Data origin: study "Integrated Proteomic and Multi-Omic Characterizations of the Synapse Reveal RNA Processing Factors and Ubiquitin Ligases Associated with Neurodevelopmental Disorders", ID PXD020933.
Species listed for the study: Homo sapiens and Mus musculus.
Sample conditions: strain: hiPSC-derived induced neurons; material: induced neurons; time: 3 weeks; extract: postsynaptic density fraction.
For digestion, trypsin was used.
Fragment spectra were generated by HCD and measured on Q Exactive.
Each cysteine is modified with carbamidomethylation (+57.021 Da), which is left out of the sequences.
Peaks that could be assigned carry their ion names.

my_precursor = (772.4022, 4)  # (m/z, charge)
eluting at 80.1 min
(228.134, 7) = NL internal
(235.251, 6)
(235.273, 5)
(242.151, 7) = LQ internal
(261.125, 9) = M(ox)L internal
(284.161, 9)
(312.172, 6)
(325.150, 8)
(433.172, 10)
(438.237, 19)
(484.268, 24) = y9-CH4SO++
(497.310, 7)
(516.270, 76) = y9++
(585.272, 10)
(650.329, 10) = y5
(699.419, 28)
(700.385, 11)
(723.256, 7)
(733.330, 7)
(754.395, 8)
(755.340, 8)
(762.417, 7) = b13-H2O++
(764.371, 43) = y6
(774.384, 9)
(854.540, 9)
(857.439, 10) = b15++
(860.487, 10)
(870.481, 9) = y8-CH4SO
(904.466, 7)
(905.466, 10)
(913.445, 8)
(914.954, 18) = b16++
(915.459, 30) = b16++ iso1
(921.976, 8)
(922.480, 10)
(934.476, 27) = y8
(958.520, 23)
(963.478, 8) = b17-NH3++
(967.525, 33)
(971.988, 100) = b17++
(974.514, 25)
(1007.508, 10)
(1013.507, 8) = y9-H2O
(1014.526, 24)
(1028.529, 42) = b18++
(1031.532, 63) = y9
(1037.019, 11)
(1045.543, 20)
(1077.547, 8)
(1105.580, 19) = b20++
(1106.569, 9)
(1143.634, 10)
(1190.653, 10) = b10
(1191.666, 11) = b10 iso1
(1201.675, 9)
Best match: HLDRVDS(fo)ILLTHIGDDNLPGINSM(ox)LQR
Confidence: very weak
Competing matches: (fo)-HLDRVDSILLTHIGDDNLPGINSM(ox)LQR - very weak
Localization is not certain.